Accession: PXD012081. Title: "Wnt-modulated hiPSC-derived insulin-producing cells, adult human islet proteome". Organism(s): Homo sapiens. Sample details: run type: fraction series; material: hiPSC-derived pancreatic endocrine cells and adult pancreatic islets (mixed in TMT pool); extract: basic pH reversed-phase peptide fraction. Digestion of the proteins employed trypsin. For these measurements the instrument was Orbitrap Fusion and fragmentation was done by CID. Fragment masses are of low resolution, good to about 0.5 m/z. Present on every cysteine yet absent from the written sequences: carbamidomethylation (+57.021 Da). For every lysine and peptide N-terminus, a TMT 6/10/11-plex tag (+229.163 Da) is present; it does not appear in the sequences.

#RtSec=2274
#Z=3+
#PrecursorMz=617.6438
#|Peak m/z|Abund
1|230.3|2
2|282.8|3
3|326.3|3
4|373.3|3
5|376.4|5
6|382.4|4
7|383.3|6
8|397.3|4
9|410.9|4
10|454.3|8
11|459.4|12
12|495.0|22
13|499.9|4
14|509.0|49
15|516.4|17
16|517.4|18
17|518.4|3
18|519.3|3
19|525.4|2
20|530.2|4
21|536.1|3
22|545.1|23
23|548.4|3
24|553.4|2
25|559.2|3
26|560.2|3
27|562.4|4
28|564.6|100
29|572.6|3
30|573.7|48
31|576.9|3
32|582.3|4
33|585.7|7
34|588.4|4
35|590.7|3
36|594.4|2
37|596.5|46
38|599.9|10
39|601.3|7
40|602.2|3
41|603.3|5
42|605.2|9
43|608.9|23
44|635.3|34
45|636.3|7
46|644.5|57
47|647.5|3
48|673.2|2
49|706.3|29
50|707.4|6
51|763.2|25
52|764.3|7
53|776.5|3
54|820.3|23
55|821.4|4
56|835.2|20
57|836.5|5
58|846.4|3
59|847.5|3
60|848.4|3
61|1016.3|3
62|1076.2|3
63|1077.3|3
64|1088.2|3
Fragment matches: 635.3 = y_5 | 706.3 = y_6 +A | 835.2 = y_7 +E | 516.4 = y_9²⁺ +PV | 545.1 = y_10²⁺ +G | 517.4 = b_3 +ASE | 763.2 = b_5 +VM(+15.99) | 820.3 = b_6 +G | 459.4 = b_7²⁺ +P | 509.0 = b_8²⁺ +V | 573.7 = b_9²⁺ +E | 608.9 = b_10²⁺ +A | 644.5 = b_11²⁺ +A | 599.9 = b_10-H2O²⁺ | 564.6 = b_9-H2O²⁺ or y_4 | 518.4 = b_3 isotope | 636.3 = y_5 isotope | 707.4 = y_6 isotope | 764.3 = b_5 isotope | 821.4 = b_6 isotope
Sequence: ASEVM(+15.99)GPVEAAPEYR (99%)
Modifications: oxidation on M5 | Monoisotopic mass: 1849.9083 Da | Precursor error: +0.7 ppm | Bond coverage: 8 of 14 | Precursor neutral mass: 1849.910 Da | Residues whose order the peaks leave open: A1-E3, V4-M5, P12-R15